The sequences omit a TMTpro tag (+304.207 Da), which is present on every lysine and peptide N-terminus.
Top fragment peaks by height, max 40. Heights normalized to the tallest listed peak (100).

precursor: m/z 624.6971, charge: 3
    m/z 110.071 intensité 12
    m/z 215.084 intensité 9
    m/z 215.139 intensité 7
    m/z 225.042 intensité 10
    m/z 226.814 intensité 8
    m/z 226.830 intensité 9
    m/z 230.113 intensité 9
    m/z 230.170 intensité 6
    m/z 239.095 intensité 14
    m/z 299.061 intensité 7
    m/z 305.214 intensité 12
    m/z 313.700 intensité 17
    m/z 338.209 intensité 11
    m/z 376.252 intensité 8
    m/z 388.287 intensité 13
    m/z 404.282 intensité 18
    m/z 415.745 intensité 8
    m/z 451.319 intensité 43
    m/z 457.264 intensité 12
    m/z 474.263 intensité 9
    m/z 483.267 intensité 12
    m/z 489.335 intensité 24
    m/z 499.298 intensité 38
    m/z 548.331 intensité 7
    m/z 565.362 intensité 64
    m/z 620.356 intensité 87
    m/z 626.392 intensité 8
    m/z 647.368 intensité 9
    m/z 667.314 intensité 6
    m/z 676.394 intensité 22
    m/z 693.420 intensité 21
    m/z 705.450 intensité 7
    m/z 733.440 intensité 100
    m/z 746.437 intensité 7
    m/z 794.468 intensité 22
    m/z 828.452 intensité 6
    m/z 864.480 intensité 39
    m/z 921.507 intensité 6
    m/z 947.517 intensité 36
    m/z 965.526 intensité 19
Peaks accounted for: internal TL (215.14) | internal TQ (230.11) | tag ion (305.21) | b1 (404.28) | y1 (451.32) | y2-NH3 (548.33) | y2 (565.36) | b3 (620.36) | y3-NH3 (676.39) | y3 (693.42) | a4 (705.45) | b4 (733.44) | y4 (794.47) | b5 (864.48) | b6-H2O (947.52) | b6 (965.53)
Candidate peptides:
  VTDLMTLTQNK, 99%
Modified residues: only the fixed ones
Precursor error: +0.6 ppm
Matched intensity: 66%
Bond coverage: 9 of 10
Organism: Bdellovibrio bacteriovorus

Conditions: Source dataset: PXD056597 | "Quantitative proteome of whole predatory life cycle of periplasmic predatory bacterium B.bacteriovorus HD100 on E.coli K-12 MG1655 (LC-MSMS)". Taxon: Bdellovibrio bacteriovorus HD100. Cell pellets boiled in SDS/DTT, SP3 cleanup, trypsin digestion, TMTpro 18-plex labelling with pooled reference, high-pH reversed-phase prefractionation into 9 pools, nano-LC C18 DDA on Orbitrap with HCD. The sample: strain: HD100 and K-12 MG1655; material: cell pellet; genotype: wild type; medium: Ca/HEPES buffer. Protease for the digest: trypsin. Data acquired on Orbitrap Fusion Lumos.